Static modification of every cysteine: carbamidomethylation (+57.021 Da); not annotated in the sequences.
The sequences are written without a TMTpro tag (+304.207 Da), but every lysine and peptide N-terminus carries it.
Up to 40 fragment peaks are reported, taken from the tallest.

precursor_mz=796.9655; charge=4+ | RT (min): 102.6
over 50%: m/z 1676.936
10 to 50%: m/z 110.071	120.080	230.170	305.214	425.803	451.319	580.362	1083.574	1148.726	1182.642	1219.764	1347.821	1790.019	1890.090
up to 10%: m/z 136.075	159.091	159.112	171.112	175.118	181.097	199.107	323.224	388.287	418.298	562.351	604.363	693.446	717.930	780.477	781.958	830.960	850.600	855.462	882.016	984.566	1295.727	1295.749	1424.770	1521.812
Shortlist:
- LKPSNAQSQDIVPTIGFSIEK, 0.99
Molecular formula: C125[13C]21H241N29[15N]6O42; Calculated mass: 3183.8325 Da; Mass error: +0.1 ppm; Bonds covered: 13 of 20; Protein: ADP-ribosylation factor-like protein 6 (Arl6, O88848); Location: 37-57; Organism: Mus musculus; Order not fixed by the main ion series: P3-N5, D10-V12, P13-I15, G16-F17
Peak identities: y(1) 451.319, y(2) 580.362, y(3) 693.446, y(4) 780.477, y(6) 984.566, y(9) 1295.749, b(1) 418.298, b(2) 850.600, b(2)++ 425.803, b(5) 1148.726, b(6) 1219.764, b(7) 1347.821, b(8)++ 717.930, b(9)++ 781.958, b(12) 1890.090, y(2)-H2O 562.351, b(10)-NH3++ 830.960, int. IG 171.112, int. PT-H2O 181.097, int. PT 199.107, imm. F 120.080, cleaved tag 305.214

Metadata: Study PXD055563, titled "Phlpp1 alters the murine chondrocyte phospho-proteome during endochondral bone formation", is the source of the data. Sampled organism(s): Mus musculus. Sample details: material: chondrocytes; extract: total protein (unenriched); fraction: 05. Enzymatic digestion was performed using trypsin. Note that the instrument was Orbitrap Fusion Lumos.